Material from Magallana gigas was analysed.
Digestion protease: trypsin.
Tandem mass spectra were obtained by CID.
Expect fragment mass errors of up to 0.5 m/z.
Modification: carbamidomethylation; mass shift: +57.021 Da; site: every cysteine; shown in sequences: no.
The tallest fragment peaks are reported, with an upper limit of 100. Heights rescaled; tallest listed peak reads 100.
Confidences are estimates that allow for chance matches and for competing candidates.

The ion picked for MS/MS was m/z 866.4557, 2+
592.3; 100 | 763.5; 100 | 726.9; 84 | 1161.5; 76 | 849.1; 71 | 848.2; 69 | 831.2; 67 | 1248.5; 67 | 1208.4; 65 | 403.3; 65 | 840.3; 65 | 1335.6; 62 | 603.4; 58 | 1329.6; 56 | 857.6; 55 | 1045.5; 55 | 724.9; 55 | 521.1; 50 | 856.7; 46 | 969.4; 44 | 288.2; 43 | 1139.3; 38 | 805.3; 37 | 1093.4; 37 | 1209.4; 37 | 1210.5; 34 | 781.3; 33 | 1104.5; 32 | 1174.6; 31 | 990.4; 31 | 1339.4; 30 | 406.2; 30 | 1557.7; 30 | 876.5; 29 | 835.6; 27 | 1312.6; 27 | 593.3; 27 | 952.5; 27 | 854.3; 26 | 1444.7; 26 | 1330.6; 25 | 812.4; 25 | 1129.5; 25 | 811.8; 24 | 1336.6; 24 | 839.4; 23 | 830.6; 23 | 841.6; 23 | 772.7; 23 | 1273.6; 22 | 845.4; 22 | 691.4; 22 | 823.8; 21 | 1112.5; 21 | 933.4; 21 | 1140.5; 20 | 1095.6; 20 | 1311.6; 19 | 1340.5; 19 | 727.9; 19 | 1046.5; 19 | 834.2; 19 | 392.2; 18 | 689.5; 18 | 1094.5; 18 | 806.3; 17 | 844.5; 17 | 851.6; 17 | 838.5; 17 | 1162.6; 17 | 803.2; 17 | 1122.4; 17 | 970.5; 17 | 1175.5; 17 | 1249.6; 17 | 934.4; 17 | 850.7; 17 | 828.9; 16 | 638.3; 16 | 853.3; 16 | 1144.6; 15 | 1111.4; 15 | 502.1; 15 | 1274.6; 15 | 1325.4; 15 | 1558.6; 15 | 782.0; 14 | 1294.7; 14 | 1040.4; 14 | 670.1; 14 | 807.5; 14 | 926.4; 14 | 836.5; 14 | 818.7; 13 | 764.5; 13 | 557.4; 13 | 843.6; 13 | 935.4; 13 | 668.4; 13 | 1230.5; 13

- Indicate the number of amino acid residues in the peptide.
  A total of 16 residues.

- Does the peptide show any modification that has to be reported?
  No.

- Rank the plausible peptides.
  GIILSSGNNLCTVDIR
Reliability: 99%

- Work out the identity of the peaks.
  y2 (288.2), y3 (403.3), y4 (502.1), y5 (603.4), y12^2 (668.4), y13^2 (724.9), y6 (763.5), y6 M+1 (764.5), y14^2 (781.3), b9-17 (839.4), precursor-18^2 (857.6), y7 (876.5), b10-17 (952.5), b10 (969.4), b10 M+1 (970.5), y8 (990.4), y9 (1104.5), b11-17 (1112.5), b11 (1129.5), y10-17 (1144.6), y10 (1161.5), y10 M+1 (1162.6), b12 (1230.5), y11 (1248.5), y11 M+1 (1249.6), b13-18 (1311.6), b13-17 (1312.6), b13 (1329.6), b13 M+1 (1330.6), y12 (1335.6), y12 M+1 (1336.6), b14 (1444.7), b15 (1557.7), b15 M+1 (1558.6)

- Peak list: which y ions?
  y2, y3, y4, y5, y6, y7, y8, y9, y10, y11, y12, y13 and y14.

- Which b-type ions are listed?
  b10, b11, b12, b13, b14 and b15.

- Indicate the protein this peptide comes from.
  EGF-like domain-containing protein (A0A8W8KVB9), residues 348 to 363 (other genes whose proteins hold it: 6).